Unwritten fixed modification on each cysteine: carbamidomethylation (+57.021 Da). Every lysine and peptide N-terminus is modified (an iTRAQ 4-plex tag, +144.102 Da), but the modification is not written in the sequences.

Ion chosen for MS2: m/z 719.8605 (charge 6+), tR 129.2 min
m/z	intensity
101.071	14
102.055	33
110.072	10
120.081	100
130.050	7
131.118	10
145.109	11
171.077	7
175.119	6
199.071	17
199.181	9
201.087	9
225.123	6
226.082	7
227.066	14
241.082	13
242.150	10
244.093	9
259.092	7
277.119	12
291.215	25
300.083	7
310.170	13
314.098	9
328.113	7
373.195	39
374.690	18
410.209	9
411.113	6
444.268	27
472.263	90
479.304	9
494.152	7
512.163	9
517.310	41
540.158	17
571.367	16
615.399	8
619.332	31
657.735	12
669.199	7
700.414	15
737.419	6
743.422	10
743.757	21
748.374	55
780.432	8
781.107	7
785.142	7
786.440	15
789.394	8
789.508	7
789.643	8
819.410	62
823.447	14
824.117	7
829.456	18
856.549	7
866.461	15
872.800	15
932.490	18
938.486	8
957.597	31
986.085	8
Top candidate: GGNVFEALIQDDS[+79.9663]EEEEEEEENRVLKPAKPEK (0.99)
Modified residues: phosphorylation on S13 | Chemical formula: C171[13C]12H294N45[15N]4O68P | Calculated monoisotopic mass: 4313.1075 Da | Bonds covered: 16 of 31 | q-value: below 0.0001 | Source protein: ATP-binding cassette sub-family F member 1 (Abcf1, Q6P542) | Taxon: Mus musculus | Residues the ladder does not order: G1-N3, I9-E15, N22-L25, P27-A28, P30-E31
Assigned peaks: imm Q = 101.07, imm E = 102.06, imm F = 120.08, cleaved tag = 145.11, EA internal = 201.09, EE-H2O internal = 241.08, IQ internal = 242.15, QD internal = 244.09, EE internal = 259.09, FE internal = 277.12, y1 = 291.22, b3 = 373.20, a4 = 444.27, b4 = 472.26, y6 2+ = 479.30, y3 = 517.31, y11 3+ = 571.37, y7 2+ = 615.40, b5 = 619.33, y14 3+ = 700.41, y15 3+ = 743.42, y15 3+ 13C = 743.76, b6 = 748.37, y16 3+ = 786.44, y4 = 789.51, b7 = 819.41, y17 3+ = 829.46, y11 2+ = 856.55, b8 = 932.49, y6 = 957.60

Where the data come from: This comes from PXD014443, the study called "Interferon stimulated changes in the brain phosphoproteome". The sample was taken from Mus musculus. Conditions of this sample: material: primary astrocytes; extract: singly phosphorylated peptides; fraction: 2. Protease: trypsin. Recorded on Q Exactive.